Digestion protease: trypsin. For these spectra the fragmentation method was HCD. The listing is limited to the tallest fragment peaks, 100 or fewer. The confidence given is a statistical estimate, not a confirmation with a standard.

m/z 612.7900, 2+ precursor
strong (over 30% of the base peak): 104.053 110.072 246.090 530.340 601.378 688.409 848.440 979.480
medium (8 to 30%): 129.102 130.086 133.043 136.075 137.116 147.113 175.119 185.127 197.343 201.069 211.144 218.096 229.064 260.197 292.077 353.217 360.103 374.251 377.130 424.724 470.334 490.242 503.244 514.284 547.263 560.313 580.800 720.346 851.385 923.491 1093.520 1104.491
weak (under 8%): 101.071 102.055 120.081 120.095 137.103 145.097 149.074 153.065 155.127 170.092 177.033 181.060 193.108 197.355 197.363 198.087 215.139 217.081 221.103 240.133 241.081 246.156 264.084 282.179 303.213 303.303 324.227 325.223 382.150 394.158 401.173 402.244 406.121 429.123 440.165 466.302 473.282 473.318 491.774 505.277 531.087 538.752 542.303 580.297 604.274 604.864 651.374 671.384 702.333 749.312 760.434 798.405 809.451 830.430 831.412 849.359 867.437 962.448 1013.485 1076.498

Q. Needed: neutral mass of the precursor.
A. 1223.565 Da, the result of (m/z minus 1.00728) times 2.

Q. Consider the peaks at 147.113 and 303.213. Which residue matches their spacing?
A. They sit 156.100 apart, and that matches arginine (R) (residue mass 156.101).

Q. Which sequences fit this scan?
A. MNMC[Carbamidomethyl]SAGVARK - highly likely, 90%

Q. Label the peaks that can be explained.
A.
848.440 y(8)
246.090 b(2)
688.409 y(7)
104.053 imm M
979.480 y(9)
601.378 y(6)
530.340 y(5)
377.130 b(3)
1093.520 y(10)
229.064 b(2)-NH3
129.102 y(1)-H2O
490.242 y(9)^2+
147.113 y(1)
547.263 y(10)^2+
374.251 y(3)
133.043 imm C(cam)
218.096 a(2)
424.724 y(8)^2+
130.086 y(1)-NH3
292.077 internal MC[Carbamidomethyl]
360.103 b(3)-NH3
303.213 y(2)
962.448 y(9)-NH3
473.318 y(4)
538.752 y(10)-NH3^2+
604.274 prec-NH3^2+
831.412 y(8)-NH3
406.121 internal NMC[Carbamidomethyl]
830.430 y(8)-H2O
264.084 internal MC[Carbamidomethyl]-CO
671.384 y(7)-NH3
1076.498 y(10)-NH3